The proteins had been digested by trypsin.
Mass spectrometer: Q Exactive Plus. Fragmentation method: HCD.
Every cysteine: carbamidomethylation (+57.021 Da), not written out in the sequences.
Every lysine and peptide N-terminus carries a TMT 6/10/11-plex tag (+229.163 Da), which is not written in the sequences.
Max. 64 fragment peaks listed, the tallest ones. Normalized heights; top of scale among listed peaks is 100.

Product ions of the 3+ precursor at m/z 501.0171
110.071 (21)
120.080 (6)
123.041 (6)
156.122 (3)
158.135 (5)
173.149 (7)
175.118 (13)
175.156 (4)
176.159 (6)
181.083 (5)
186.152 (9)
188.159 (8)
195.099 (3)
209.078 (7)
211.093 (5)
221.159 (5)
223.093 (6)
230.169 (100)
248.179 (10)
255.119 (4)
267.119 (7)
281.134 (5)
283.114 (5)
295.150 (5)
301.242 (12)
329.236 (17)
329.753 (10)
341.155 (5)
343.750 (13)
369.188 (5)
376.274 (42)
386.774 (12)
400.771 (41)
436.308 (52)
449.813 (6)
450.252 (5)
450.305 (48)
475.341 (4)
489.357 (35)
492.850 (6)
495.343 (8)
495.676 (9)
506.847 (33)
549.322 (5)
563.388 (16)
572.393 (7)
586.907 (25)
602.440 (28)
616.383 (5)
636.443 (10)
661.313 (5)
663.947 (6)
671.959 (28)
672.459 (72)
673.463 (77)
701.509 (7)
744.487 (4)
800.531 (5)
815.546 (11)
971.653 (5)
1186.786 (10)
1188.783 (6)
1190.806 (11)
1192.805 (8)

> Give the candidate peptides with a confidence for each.
VKNVLLK
Confidence: 99%

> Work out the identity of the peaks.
{"cleaved tag": 230.17, "a1": 301.24, "b1": 329.24, "b2 2+": 343.75, "y1": 376.27, "b3 2+": 400.77, "b4 2+": 450.31, "y2": 489.36, "precursor-NH3 3+": 495.34, "precursor-NH3 3+ isotope": 495.68, "b5 2+": 506.85, "b6 2+": 563.39, "y6 2+": 586.91, "y3": 602.44, "y4": 701.51, "b3": 800.53, "y5": 815.55}

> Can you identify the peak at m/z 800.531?
m/z 800.531: b3, the first 3 residues (VKN), charge 1+.

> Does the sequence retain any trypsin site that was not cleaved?
1, namely after K2.